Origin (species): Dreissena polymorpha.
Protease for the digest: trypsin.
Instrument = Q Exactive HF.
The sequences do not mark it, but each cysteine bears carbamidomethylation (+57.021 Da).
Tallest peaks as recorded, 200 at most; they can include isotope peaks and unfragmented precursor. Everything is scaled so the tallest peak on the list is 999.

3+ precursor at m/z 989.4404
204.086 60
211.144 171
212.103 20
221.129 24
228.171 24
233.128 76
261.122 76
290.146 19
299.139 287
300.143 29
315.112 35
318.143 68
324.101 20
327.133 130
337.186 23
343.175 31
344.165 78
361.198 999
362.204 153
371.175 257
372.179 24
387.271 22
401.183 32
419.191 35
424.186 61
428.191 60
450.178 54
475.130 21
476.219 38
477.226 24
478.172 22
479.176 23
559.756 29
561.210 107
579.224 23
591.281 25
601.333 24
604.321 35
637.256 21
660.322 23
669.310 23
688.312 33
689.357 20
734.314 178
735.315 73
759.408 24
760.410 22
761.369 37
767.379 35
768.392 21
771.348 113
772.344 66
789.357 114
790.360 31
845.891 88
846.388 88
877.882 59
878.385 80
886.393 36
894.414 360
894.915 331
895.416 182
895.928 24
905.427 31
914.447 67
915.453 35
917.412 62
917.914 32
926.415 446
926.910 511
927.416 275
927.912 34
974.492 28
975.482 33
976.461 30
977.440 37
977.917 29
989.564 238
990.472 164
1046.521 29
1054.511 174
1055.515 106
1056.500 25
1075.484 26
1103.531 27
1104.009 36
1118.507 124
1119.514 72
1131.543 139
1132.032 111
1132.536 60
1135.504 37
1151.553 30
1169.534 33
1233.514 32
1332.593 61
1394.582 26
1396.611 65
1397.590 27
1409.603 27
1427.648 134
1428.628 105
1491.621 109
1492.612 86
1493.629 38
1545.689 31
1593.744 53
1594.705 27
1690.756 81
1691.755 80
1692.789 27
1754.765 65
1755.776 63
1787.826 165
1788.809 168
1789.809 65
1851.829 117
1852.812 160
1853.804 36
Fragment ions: internal PGG at 212.103; a2 at 299.139; a2+i at 300.143; internal CGP at 315.112; internal GPY at 318.143; b2 at 327.133; y2-NH3 at 344.165; y2 at 361.198; y2+i at 362.204; internal PLC at 371.175; internal PLC+i at 372.179; internal GPYT at 419.191; b3 at 424.186; y3 at 476.219; y3+i at 477.226; internal CGPY at 478.172; y8^2 at 559.756; y4 at 604.321; internal PGGFYD at 637.256; internal PLCGPY at 688.312; y5 at 767.379; y14-CH4SO^2 at 845.891; y14-CH4SO^2+i at 846.388; y14^2 at 877.882; y14^2+i at 878.385; y15-CH4SO^2 at 894.414; y15-CH4SO^2+i at 894.915; y15-CH4SO^2+2i at 895.416; y6 at 914.447; y6+i at 915.453; y15-H2O^2 at 917.412; y15-H2O^2+i at 917.914; y15^2 at 926.415; y15^2+i at 926.910; y15^2+2i at 927.416; y15^2+3i at 927.912; y8-CH4SO at 1054.511; y8-CH4SO+i at 1055.515; y8 at 1118.507; y8+i at 1119.514; y19^2 at 1135.504; y9-CH4SO at 1169.534; y9 at 1233.514; y10-CH4SO at 1332.593; y10 at 1396.611; y14-CH4SO at 1690.756; y14-CH4SO+i at 1691.755; y14 at 1754.765; y14+i at 1755.776; y15-CH4SO at 1787.826; y15 at 1851.829
Possible identities:
- YYPLCGPYTPPGGFYDGM[+15.9949]FYKDWR	99%
Modified residues: oxidation on M18
Formula: C142H184N30O37S2
Explained intensity: 62%
Cleavages seen: 13 of 23
From protein: Fibrinogen C-terminal domain-containing protein (DPMN_129865, A0A9D4H1Y3)
Residues: 228-251
Taxon: Dreissena polymorpha
Measured neutral mass: 2965.299 Da
Residues the ladder does not order: L4-C5, G6-T9, P11-F14, G17-M18, W23-R24